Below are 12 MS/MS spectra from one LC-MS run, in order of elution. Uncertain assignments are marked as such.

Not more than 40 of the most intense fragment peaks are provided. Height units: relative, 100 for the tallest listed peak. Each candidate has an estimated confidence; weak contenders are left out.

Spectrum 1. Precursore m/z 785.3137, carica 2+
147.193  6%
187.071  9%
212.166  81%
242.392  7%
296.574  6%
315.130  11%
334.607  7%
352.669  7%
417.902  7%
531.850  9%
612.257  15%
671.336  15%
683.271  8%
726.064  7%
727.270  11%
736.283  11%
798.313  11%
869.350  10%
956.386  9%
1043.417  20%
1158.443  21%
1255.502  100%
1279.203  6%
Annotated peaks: 187.07 = b2 | 315.13 = b3 | 683.27 = b7-H2O | 727.27 = y8 | 798.31 = y9 | 869.35 = y10 | 956.39 = y11 | 1043.42 = y12 | 1158.44 = y13 | 1255.50 = y14
Sequences that fit:
1) ADQPDSSAADATAGPSS + a sodium ion in place of a proton (+21.982 Da) (site open)	40%

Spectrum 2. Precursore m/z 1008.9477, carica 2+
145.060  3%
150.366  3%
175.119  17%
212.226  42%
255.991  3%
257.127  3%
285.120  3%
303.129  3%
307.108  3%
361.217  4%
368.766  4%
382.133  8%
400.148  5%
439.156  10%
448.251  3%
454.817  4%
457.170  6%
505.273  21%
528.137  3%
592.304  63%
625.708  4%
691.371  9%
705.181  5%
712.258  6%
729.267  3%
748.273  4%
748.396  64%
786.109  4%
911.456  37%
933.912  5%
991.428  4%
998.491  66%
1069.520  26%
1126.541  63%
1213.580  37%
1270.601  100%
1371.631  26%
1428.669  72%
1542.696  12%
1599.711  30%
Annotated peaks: 145.06 = a2 | 175.12 = y1 | 303.13 = internal-GTGS | 361.22 = y3 | 400.15 = b5-H2O | 448.25 = y4 | 457.17 = b6-H2O | 505.27 = y5 | 592.30 = y6 | 691.37 = y7 | 748.40 = y8 | 911.46 = y9 | 998.49 = y10 | 1069.52 = y11 | 1126.54 = y12 | 1213.58 = y13 | 1270.60 = y14 | 1428.67 = y16 | 1542.70 = y17
Sequences that fit:
1) N[+0.9840]GTGSGNGTGSGASYGVSGSSVR	90%

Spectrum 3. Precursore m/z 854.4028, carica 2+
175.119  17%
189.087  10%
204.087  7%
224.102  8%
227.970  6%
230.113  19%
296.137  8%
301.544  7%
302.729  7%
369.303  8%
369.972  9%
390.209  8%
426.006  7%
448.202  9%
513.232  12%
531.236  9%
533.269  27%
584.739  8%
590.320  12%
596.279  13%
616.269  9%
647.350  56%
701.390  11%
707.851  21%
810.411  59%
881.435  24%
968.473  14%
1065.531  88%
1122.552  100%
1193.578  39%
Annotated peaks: 175.12 = y1 | 390.21 = y3 | 533.27 = y10++ | 590.32 = y5 | 647.35 = y6 | 810.41 = y7 | 881.44 = y8 | 968.47 = y9 | 1065.53 = y10 | 1122.55 = y11 | 1193.58 = y12
Sequences that fit:
1) SGNGAGAAGPSAYGTVQSR	99%

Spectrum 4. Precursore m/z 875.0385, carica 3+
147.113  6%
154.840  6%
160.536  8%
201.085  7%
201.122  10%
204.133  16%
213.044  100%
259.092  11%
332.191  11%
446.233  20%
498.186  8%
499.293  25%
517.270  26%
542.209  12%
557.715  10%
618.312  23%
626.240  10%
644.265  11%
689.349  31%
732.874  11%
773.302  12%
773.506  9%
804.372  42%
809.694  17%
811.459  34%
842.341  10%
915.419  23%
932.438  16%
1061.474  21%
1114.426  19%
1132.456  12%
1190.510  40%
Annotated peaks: 147.11 = y1 | 201.09 = internal-AE | 204.13 = y2 | 259.09 = internal-EE | 332.19 = y3 | 446.23 = y4 | 498.19 = b6-H2O | 517.27 = y5 | 618.31 = y6 | 626.24 = b8-H2O | 644.27 = b8 | 689.35 = y7 | 773.30 = b9 | 804.37 = y8 | 915.42 = y9-NH3 | 932.44 = y9 | 1061.47 = y10 | 1114.43 = b12-H2O | 1132.46 = b12 | 1190.51 = y11
Sequences that fit:
1) SGQGDAGAEEETAEVEEQDATANQGK selected as M+2	99%

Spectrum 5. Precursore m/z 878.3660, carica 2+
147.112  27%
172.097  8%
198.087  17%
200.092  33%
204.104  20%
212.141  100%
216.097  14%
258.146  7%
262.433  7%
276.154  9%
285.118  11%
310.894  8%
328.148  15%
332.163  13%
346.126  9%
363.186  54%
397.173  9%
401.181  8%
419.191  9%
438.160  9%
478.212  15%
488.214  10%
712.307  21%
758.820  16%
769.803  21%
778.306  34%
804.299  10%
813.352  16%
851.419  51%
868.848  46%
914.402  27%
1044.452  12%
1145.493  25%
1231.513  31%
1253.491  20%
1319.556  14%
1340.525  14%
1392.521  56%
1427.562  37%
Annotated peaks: 147.11 = y1 | 258.15 = y2-H2O | 276.15 = y2 | 363.19 = y3 | 478.21 = y4 | 712.31 = y6 | 769.80 = y14-NH3++ | 778.31 = y14++ | 813.35 = y7 | 914.40 = y8 | 1253.49 = y11 | 1340.53 = y12 | 1427.56 = y13
Sequences that fit:
1) AEQSSSTETTSFDSEK plus a sodium ion in place of a proton (+21.982 Da), site not determined	90%

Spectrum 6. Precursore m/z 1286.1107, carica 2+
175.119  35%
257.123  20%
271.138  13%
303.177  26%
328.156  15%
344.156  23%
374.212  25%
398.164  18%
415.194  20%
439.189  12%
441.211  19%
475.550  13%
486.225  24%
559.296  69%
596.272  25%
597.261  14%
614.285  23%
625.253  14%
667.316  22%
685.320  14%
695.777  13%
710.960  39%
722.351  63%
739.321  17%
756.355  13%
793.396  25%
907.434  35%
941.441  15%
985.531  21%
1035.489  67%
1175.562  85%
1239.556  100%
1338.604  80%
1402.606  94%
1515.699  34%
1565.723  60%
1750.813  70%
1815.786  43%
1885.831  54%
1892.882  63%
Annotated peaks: 175.12 = y1 | 257.12 = internal-ANA | 271.14 = internal-AAQ | 303.18 = y3 | 344.16 = b4 | 374.21 = y4 | 398.16 = b5-NH3 | 415.19 = b5 | 486.23 = b6 | 559.30 = y6 | 596.27 = b7-H2O | 597.26 = b7-NH3 | 614.29 = b7 | 667.32 = b8-H2O | 685.32 = b8 | 722.35 = y7 | 756.36 = b9 | 793.40 = y8 | 907.43 = y9 | 941.44 = b11 | 1035.49 = y11 | 1239.56 = y13 | 1338.60 = y14-CH4SO | 1402.61 = y14 | 1515.70 = y15 | 1750.81 = y18-CH4SO | 1885.83 = y19 | 1892.88 = y20-CH4SO
Sequences that fit:
1) ASANAAQAANANLYGM[+15.9949]GANAYGQAGAR selected as M+1	80%
2) ASANAAQAANAN[+0.9840]LYGM[+15.9949]GANAYGQAGAR	5%

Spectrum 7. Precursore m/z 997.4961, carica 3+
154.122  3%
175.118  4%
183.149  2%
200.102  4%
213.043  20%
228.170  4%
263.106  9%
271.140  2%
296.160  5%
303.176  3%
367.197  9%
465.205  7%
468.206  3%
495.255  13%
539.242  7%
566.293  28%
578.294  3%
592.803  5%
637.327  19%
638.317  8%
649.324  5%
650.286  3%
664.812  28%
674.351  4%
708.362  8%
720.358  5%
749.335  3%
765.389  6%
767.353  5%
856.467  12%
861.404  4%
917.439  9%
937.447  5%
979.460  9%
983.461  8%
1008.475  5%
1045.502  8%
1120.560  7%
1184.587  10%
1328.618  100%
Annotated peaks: 175.12 = y1 | 200.10 = internal-AQ | 271.14 = internal-AAQ | 296.16 = b3-NH3 | 303.18 = y3 | 367.20 = b4-NH3 | 468.21 = internal-PSGPE | 495.26 = b5-NH3 | 539.24 = internal-PSGPEA | 566.29 = b6-NH3 | 637.33 = b7-NH3 | 664.81 = y15++ | 674.35 = y7 | 708.36 = b8-NH3 | 765.39 = b9-NH3 | 917.44 = y10 | 983.46 = y22++ | 1045.50 = y12 | 1328.62 = y15
Sequences that fit:
1) QLAAQAAAGIEPSGPEAVPGEGAGGEGNTVAGR selected as M+1	55%

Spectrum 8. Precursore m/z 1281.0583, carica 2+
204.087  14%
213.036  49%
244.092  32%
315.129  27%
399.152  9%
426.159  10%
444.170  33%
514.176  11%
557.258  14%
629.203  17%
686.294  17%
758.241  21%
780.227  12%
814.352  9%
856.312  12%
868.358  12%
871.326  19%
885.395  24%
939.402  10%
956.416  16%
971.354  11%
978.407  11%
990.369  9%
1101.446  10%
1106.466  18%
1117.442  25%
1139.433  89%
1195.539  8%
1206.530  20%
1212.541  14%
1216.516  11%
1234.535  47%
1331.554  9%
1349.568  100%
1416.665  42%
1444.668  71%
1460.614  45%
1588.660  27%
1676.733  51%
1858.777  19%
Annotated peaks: 244.09 = b2 | 315.13 = b3 | 399.15 = internal-PADD | 426.16 = b4-H2O | 444.17 = b4 | 514.18 = internal-PADDD | 557.26 = b5 | 686.29 = b6 | 814.35 = b7 | 856.31 = y7 | 868.36 = b8-NH3 | 885.40 = b8 | 939.40 = b9-NH3 | 956.42 = b9 | 971.35 = y8 | 1139.43 = y10 | 1195.54 = b11-NH3 | 1212.54 = b11 | 1331.55 = y12-H2O | 1349.57 = y12 | 1460.61 = y13-NH3 | 1588.66 = y14-NH3 | 1676.73 = y15 | 1858.78 = y17-NH3
Sequences that fit:
1) NEAELEQAAQQPLPADDDDELLD and a sodium ion in place of a proton (+21.982 Da), position not fixed by the fragments	90%

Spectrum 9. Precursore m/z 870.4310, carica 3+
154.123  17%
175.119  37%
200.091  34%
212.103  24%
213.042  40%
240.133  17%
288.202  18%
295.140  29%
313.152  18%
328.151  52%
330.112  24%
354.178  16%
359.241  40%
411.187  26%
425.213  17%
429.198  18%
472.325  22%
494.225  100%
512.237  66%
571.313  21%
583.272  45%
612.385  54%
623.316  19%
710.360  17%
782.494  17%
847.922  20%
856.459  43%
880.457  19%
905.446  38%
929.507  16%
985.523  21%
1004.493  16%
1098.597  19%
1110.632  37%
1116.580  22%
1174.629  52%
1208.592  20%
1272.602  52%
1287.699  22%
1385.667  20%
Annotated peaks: 175.12 = y1 | 240.13 = internal-PAA | 288.20 = y2 | 354.18 = internal-PAAN | 359.24 = y3 | 425.21 = internal-PAANA | 472.33 = y4 | 612.39 = y6-H3PO4 | 710.36 = y6 | 782.49 = y8-H3PO4 | 847.92 = y17-H2O++ | 856.46 = y18-H3PO4++ | 880.46 = y8 | 905.45 = y18++ | 929.51 = y9-H3PO4 | 1004.49 = y20++ | 1174.63 = y12-H3PO4 | 1272.60 = y12 | 1287.70 = y13-H3PO4 | 1385.67 = y13
Sequences that fit:
1) AEQTTAPTPAANALGSTM[+15.9949]AVGT[+79.9663]IALR	80%

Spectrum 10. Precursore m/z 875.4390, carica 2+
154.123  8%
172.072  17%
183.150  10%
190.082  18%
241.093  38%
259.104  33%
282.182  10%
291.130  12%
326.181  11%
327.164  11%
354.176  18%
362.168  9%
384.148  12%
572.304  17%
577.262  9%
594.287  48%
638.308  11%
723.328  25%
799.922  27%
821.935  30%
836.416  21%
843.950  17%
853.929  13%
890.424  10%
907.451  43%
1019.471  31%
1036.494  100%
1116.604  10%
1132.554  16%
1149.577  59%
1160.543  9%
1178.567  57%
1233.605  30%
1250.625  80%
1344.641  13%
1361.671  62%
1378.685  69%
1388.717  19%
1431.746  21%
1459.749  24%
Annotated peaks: 172.07 = b2 | 190.08 = y2 | 241.09 = b3-H2O | 259.10 = b3 | 282.18 = internal-PIA | 291.13 = y3 | 354.18 = b4-H2O | 362.17 = y4 | 572.30 = y6 | 723.33 = y7 | 836.42 = y8 | 890.42 = y9-NH3 | 907.45 = y9 | 1019.47 = y10-NH3 | 1036.49 = y10 | 1132.55 = y11-NH3 | 1149.58 = y11 | 1178.57 = b11 | 1233.61 = y12-NH3 | 1250.63 = y12 | 1378.69 = y13 | 1388.72 = b13 | 1431.75 = a14 | 1459.75 = b14
Sequences that fit:
1) GNSIQTIEALEPIATGN and a sodium ion in place of a proton (+21.982 Da), position not fixed by the fragments	90%

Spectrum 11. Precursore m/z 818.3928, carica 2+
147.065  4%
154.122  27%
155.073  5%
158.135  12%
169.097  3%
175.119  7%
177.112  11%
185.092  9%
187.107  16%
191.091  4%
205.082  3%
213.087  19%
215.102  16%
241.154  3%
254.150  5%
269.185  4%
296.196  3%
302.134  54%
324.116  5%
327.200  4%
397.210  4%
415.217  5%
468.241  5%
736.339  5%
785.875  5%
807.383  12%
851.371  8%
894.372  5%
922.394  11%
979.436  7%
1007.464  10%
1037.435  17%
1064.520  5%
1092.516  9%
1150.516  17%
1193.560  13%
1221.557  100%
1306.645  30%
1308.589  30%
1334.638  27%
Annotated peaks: 185.09 = internal-PD-CO | 187.11 = a2 | 205.08 = y2 | 213.09 = internal-PD | 215.10 = b2 | 302.13 = y3 | 397.21 = b4-H2O | 415.22 = b4 | 468.24 = b5-H2O | 736.34 = b7 | 851.37 = b8 | 979.44 = b10 | 1037.44 = y10 | 1064.52 = a11 | 1092.52 = b11 | 1150.52 = y11 | 1193.56 = a12 | 1221.56 = b12 | 1306.65 = a13 | 1308.59 = y13 | 1334.64 = b13
Sequences that fit:
1) DVISAIDDGAIEIPDA plus a sodium ion in place of a proton (+21.982 Da), site not determined	90%

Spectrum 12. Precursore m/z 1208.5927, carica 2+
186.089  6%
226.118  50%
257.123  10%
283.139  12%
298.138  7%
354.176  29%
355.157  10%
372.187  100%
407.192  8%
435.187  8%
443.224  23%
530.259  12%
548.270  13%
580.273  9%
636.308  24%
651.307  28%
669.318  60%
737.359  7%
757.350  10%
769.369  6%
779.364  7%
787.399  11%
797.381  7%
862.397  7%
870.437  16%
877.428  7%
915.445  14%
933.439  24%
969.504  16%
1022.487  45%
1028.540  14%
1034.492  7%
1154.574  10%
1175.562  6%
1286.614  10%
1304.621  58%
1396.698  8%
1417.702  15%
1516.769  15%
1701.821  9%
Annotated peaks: 257.12 = internal-AGQ | 407.19 = a4 | 435.19 = b4 | 530.26 = b5-H2O | 548.27 = b5 | 787.40 = b8 | 1028.54 = b10 | 1286.61 = b12-H2O | 1304.62 = b12 | 1417.70 = b13 | 1516.77 = b14
Sequences that fit:
1) TEGFLPAAQIM[+15.9949]EIVGQIEAGQTP	90%

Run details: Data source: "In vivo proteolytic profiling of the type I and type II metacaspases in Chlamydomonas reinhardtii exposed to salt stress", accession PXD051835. The biological material was derived from Chlamydomonas reinhardtii. The study maps in vivo protease substrates of the two metacaspases (type I and type II) of the green alga Chlamydomonas reinhardtii under standard conditions and salt stress. Wild type and each metacaspase mutant were differentially labelled at protein N-termini, mixed 1:1, and N-terminal peptides enriched, giving four mixed samples (two mutants by two conditions). Cell lysis, protein N-termini and lysines butyrylated with light (wild type) or heavy 13C4 (mutant) NHS-butyrate, 1:1 mixing, ArgC-like trypsin digestion, SCX N-terminal peptide enrichment, methionine oxidation; nanoLC C18, Q Exactive HF DDA top-8. enzyme=trypsin. Acquired on Q Exactive HF.